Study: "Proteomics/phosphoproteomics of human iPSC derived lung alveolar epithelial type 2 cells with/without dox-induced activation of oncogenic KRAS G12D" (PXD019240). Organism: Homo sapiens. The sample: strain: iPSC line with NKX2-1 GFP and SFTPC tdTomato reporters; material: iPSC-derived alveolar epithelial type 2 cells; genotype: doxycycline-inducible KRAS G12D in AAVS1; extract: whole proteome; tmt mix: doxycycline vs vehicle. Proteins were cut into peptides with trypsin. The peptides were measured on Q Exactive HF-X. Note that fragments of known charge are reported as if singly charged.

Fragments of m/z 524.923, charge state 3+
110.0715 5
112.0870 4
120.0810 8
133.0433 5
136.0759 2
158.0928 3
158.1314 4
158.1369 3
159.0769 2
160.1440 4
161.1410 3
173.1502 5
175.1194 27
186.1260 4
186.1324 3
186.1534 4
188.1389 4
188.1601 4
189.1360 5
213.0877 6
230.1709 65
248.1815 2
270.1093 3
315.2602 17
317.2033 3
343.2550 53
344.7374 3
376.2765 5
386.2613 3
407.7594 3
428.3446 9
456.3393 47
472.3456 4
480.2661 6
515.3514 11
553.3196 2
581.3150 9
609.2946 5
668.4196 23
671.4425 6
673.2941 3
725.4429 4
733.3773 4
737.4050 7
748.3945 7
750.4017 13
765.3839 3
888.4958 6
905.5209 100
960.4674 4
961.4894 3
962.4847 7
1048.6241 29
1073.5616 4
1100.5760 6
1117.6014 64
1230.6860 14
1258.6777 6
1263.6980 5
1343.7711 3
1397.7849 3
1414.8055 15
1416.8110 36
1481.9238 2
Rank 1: (+229.16)-SYTVGVM(+15.99)M(+15.99)MHR
Match confidence: 0.40
Other possibilities: (+229.16)-SYTVGVM(+15.99)MM(+15.99)HR [0.25]; (+229.16)-SYTVGVMM(+15.99)M(+15.99)HR [0.25]
The peaks do not settle the modification site.
Peak annotations, taking the likeliest candidate: 110.0715 (imm. H); 112.0870 (imm. R-NH3); 136.0759 (imm. Y); 158.0928 (y1-NH3); 175.1194 (y1); 230.1709 (whole tag); 317.2033 (b1); 480.2661 (b2); 553.3196 (a3); 581.3150 (b3); 673.2941 (y5-CH4SO); 737.4050 (b5)